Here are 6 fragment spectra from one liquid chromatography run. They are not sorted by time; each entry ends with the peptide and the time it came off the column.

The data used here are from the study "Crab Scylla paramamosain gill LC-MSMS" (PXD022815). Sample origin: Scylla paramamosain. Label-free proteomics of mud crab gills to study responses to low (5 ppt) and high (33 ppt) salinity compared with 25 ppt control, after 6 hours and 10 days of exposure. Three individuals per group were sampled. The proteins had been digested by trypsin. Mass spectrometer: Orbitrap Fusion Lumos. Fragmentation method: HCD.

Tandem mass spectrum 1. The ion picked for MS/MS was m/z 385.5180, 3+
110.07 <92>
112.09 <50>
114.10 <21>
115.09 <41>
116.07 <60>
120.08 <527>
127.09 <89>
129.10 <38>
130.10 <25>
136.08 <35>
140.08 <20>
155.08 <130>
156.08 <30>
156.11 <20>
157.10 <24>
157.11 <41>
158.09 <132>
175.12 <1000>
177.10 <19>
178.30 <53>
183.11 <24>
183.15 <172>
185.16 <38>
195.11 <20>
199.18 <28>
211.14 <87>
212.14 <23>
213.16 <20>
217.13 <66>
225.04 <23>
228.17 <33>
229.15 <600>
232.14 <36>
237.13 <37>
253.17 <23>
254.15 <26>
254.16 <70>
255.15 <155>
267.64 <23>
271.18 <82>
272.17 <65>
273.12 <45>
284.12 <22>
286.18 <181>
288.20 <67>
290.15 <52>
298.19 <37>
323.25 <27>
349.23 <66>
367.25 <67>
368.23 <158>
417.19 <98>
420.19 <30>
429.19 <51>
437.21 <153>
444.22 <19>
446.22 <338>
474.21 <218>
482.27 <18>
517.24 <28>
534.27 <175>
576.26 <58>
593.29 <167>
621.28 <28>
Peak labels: y1 at 175.12, y2 at 290.15, y3 at 437.21, y4 at 534.27, y4++ at 267.64, b2 at 254.16, b3 at 417.19, b4 at 474.21, b5 at 621.28, y1-H2O at 157.11, y1-NH3 at 158.09, y2-NH3 at 273.12, y3-NH3 at 420.19, y4-NH3 at 517.24, b2-NH3 at 237.13, a4 at 446.22, a5 at 593.29, R-NH3 immonium at 112.09, F immonium at 120.08
Top hit: RPM(+31.99)GFPFDR
Confidence in the match: 0.85
Elution time: 22.2 minutes

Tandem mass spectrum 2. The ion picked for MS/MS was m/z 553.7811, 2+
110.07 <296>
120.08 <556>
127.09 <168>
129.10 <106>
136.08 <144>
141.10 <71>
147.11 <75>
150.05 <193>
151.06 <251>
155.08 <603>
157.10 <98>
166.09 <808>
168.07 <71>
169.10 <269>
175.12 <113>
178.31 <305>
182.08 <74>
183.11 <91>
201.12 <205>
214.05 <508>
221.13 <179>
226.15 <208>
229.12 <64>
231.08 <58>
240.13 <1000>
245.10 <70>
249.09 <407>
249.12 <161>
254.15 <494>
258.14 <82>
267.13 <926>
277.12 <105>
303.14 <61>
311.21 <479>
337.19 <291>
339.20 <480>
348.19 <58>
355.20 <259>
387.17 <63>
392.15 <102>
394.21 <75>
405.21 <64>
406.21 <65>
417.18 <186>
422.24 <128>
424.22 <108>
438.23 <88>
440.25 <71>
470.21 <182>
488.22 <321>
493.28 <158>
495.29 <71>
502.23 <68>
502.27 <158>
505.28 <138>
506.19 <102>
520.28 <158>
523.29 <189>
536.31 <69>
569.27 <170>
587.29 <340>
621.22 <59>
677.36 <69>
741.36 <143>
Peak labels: y1 at 166.09, y2 at 267.13, y5 at 520.28, b2 at 249.09, b4 at 417.18, b5 at 488.22, b6 at 587.29, b8 at 741.36, y2-H2O at 249.12, y3-H2O at 348.19, y4-H2O at 405.21, y5-H2O at 502.27, b2-H2O at 231.08, b5-CH4SO at 424.22, b5-H2O at 470.21, b6-CH4SO at 523.29, b6-H2O at 569.27, b8-CH4SO at 677.36, internal-PAA at 240.13, internal-VPG at 254.15, internal-GVT at 258.14, internal-PAAV at 339.20, internal-PGVT at 355.20, internal-M(+15.99)PAA at 387.17, internal-PAAVPG at 493.28, F immonium at 120.08
Top hit: TM(+15.99)PAAVPGVTF
Confidence in the match: 0.99
Elution time: 47.2 minutes

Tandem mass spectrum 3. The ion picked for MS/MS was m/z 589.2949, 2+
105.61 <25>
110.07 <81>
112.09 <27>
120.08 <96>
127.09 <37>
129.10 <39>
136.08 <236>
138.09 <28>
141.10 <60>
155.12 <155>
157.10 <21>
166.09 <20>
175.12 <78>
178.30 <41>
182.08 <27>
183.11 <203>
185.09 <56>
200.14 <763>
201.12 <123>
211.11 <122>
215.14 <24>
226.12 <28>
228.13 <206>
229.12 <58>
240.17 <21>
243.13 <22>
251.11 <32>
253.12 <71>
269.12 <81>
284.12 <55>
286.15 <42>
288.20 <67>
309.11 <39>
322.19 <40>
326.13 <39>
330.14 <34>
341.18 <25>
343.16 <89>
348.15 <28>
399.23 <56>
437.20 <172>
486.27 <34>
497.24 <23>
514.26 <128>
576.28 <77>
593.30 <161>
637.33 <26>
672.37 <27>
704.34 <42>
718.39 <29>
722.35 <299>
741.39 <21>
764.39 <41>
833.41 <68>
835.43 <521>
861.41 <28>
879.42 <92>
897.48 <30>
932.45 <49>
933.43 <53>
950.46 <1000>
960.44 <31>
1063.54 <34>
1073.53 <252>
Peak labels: y2 at 253.12, y4 at 437.20, y5 at 593.30, y6 at 722.35, y7 at 835.43, y8 at 950.46, y9 at 1063.54, b2 at 228.13, b3 at 343.16, b6 at 741.39, y5-NH3 at 576.28, y6-H2O at 704.34, y8-H2O at 932.45, y8-NH3 at 933.43, b2-NH3 at 211.11, b3-NH3 at 326.13, a2 at 200.14, internal-PS-CO at 157.10, internal-PS at 185.09, internal-LD-CO at 201.12, internal-IE-CO at 215.14, internal-LD at 229.12, internal-IE at 243.13, internal-ER at 286.15, internal-PSY-H2O at 330.14, internal-PSY at 348.15, internal-IER at 399.23, internal-DIER at 514.26, R-NH3 immonium at 112.09, Y immonium at 136.08
Top hit: NLDIERPSYA
Confidence in the match: 0.99
Elution time: 28.4 minutes

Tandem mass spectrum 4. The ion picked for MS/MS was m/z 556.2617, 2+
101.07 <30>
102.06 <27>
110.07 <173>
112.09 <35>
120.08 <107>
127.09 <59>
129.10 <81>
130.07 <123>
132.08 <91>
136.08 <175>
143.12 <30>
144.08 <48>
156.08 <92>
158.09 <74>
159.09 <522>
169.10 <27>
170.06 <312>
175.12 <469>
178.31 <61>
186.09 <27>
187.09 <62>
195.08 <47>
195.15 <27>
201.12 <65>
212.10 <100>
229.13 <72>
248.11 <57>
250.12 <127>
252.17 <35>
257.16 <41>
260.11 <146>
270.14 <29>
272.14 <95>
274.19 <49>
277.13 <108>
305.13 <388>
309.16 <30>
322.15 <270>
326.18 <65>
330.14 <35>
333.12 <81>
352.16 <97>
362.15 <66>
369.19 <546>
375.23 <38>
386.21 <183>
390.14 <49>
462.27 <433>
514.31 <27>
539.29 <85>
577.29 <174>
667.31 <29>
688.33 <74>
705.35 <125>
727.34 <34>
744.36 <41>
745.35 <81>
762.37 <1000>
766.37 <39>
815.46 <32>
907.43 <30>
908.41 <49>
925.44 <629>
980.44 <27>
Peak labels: y1 at 175.12, y2 at 274.19, y3 at 375.23, y4 at 462.27, y5 at 577.29, y6 at 705.35, y7 at 762.37, y8 at 925.44, y1-NH3 at 158.09, y2-NH3 at 257.16, y6-NH3 at 688.33, y7-H2O at 744.36, y7-NH3 at 745.35, y8-H2O at 907.43, y8-NH3 at 908.41, a2 at 322.15, internal-GQ at 186.09, internal-TV at 201.12, Q immonium at 101.07, R-NH3 immonium at 112.09, Y immonium at 136.08, W immonium at 159.09
Top hit: WYGQDSTVR
Confidence in the match: 0.99
Elution time: 18.7 minutes

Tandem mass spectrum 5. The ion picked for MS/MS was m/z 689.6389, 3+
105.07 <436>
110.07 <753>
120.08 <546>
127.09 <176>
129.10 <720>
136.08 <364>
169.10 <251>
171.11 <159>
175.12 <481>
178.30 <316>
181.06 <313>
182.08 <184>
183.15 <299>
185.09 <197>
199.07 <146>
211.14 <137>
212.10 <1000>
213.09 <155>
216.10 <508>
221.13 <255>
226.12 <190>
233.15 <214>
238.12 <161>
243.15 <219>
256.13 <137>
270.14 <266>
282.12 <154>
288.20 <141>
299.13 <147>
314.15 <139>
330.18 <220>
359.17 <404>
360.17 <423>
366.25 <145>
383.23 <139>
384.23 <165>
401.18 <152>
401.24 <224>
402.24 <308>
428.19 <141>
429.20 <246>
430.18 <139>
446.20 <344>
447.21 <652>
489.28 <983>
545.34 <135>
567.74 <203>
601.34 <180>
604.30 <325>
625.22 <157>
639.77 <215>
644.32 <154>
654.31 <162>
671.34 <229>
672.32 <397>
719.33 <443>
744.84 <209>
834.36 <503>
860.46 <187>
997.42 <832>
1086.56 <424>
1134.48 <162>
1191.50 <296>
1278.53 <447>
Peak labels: y1 at 175.12, y5 at 489.28, y6 at 604.30, y7 at 719.33, y8 at 834.36, y9 at 997.42, y10 at 1134.48, y10++ at 567.74, y11 at 1191.50, y12 at 1278.53, y12++ at 639.77, y14++ at 744.84, b2 at 216.10, b2-NH3 at 199.07, b3-H2O at 299.13, b4-H2O at 446.20, internal-PL-CO at 183.15, internal-DP-CO at 185.09, internal-PL at 211.14, internal-DP at 213.09, internal-SGH at 282.12, H immonium at 110.07, F immonium at 120.08, Y immonium at 136.08
Top hit: SQTFDPLSGHYDDDGVSAR
Confidence in the match: 0.99
Elution time: 34.1 minutes

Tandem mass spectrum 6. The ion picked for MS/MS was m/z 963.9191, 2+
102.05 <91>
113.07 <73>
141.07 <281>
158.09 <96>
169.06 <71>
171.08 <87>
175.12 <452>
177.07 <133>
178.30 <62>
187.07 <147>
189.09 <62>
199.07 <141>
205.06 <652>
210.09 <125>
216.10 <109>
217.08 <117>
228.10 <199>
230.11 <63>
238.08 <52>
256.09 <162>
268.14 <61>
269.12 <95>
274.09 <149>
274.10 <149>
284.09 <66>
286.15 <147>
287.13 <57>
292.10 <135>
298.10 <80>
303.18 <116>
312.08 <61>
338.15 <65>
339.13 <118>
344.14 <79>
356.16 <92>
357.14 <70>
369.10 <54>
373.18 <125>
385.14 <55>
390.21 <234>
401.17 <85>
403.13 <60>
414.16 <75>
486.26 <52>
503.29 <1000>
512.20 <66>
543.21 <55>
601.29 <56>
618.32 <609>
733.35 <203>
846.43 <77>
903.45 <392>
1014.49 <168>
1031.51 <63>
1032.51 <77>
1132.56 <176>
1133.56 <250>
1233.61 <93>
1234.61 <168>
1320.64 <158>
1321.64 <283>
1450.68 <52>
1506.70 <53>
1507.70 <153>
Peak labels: y1 at 175.12, y2 at 303.18, y3 at 390.21, y4 at 503.29, y5 at 618.32, y6 at 733.35, y7 at 846.43, y8 at 903.45, y9 at 1031.51, y10 at 1132.56, y11 at 1233.61, y12 at 1320.64, y14 at 1506.70, b2 at 205.06, b3 at 292.10, y1-NH3 at 158.09, y2-NH3 at 286.15, y3-NH3 at 373.18, y4-NH3 at 486.26, y5-NH3 at 601.29, y9-NH3 at 1014.49, b2-CH4SO at 141.07, b3-CH4SO at 228.10, b3-H2O at 274.09, b4-CH4SO at 357.14, b4-H2O at 403.13, b5-CH4SO at 414.16, b6-CH4SO at 543.21, a2 at 177.07, internal-EG-H2O at 169.06, internal-ST-H2O at 171.08, internal-EG at 187.07, internal-ST at 189.09, internal-SE-H2O at 199.07, internal-SQ at 216.10, internal-SE at 217.08, internal-TQ at 230.11, internal-GSE-H2O at 256.09, internal-TQG-H2O at 269.12, internal-GSE at 274.10, internal-TQG at 287.13, internal-LDD at 344.14, internal-GLDD at 401.17, E immonium at 102.05, y9 isotope at 1032.51
Top hit: M(+15.99)GSEGESTTQGLDDLSQR
Confidence in the match: 0.99
Elution time: 24.2 minutes